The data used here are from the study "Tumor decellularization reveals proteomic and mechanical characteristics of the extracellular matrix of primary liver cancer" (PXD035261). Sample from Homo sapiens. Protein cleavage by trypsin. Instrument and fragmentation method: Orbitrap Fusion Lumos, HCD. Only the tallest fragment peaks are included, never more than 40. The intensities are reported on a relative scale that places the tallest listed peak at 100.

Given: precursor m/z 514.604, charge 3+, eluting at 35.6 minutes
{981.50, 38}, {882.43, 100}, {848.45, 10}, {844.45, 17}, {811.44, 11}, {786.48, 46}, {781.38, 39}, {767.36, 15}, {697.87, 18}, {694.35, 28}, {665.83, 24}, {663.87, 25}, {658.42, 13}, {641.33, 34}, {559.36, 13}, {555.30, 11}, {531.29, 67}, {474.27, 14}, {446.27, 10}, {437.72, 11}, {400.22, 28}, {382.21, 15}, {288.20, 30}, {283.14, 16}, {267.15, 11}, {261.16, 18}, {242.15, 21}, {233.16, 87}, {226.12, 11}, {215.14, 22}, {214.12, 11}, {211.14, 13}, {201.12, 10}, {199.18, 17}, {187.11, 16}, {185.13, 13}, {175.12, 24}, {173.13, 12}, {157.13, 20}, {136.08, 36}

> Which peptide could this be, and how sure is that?
FLGDKVTSYGGELR
How sure: 0.99
Runners-up: n/a

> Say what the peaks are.
175.12 -> y1 | 288.20 -> y2 | 474.27 -> y4 | 531.29 -> y5 | 694.35 -> y6 | 781.38 -> y7 | 882.43 -> y8 | 981.50 -> y9 | 555.30 -> y10^2 | 641.33 -> y12^2 | 697.87 -> y13^2 | 261.16 -> b2 | 848.45 -> b8 | 400.22 -> y3-17 | 233.16 -> a2 | 173.13 -> internal VT-28 | 201.12 -> internal VT | 136.08 -> Y immonium

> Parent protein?
Basement membrane-specific heparan sulfate proteoglycan core protein (HSPG2, P98160), residues 997 to 1010.

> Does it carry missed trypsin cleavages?
1, after K5.